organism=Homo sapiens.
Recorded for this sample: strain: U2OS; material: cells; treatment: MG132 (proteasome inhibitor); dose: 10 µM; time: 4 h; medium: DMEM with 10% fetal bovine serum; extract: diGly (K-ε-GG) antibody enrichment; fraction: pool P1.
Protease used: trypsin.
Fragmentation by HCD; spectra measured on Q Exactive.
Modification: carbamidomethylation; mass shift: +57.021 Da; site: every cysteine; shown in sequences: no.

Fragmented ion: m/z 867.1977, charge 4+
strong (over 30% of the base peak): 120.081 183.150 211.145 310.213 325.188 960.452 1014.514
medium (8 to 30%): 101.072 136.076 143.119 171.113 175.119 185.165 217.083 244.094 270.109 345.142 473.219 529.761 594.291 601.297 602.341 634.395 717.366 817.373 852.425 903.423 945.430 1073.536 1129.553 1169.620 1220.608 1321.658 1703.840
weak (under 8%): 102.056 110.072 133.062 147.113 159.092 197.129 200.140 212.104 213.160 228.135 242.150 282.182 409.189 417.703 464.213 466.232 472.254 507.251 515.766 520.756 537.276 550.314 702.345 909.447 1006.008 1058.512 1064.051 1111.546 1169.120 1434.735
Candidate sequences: {"K(gg)GTAETDQLAPIVPLNPGDLTFLGGEDGQK(gg)R": "highly likely"}
Modified residues: a diglycine remnant of ubiquitin on K1 and a diglycine remnant of ubiquitin on K30
Chemical formula: C149H241N43O52
Matched intensity: 93%
Protein's organism: Homo sapiens
Order not shown by the fragments: K1-A4, P11-I12, P14-L15, P17-D19, G25-E26, G28-K30
Peak annotations: y1 +R at 175.119 | y4 +GQK(gg) at 602.341 | y5 +D at 717.366 | y7 +GE at 903.423 | y8 +G at 960.452 | y9 +L at 1073.536 | y9++ at 537.276 | y10 +F at 1220.608 | y11 +T at 1321.658 | y12 +L at 1434.735 | y15 +PGD at 1703.840 | y15++ at 852.425 | y16++ +N at 909.447 | y18++ +PL at 1014.514 | y19++ +V at 1064.051 | y21++ +PI at 1169.120 | b4 at 472.254 | b5 +E at 601.297 | b6 +T at 702.345 | b7 +D at 817.373 | b7++ at 409.189 | b8 +Q at 945.430 | b8++ at 473.219 | b9 +L at 1058.512 | b9++ at 529.761 | b10 +A at 1129.553 | y18-NH3++ at 1006.008 | b8-H2O++ at 464.213 | b9-H2O++ at 520.756 | b10-H2O at 1111.546 | internal LG-CO at 143.119 | internal LG at 171.113 | internal PI-CO at 183.150 | internal IV-CO at 185.165 | internal VP at 197.129 | internal LN-CO at 200.140 | internal PI at 211.145 | internal NP at 212.104 | internal IV at 213.160 | internal TD at 217.083 | internal LN at 228.135 | internal QL at 242.150 | internal DQ at 244.094 | internal PGD at 270.109 | internal LAP at 282.182 | internal PIV at 310.213 | internal PLN at 325.188 | internal TDQ at 345.142 | internal PLNPGD at 594.291 | internal PIVPLN at 634.395 | immonium Q at 101.072 | immonium E at 102.056 | immonium F at 120.081 | y21++ isotope at 1169.620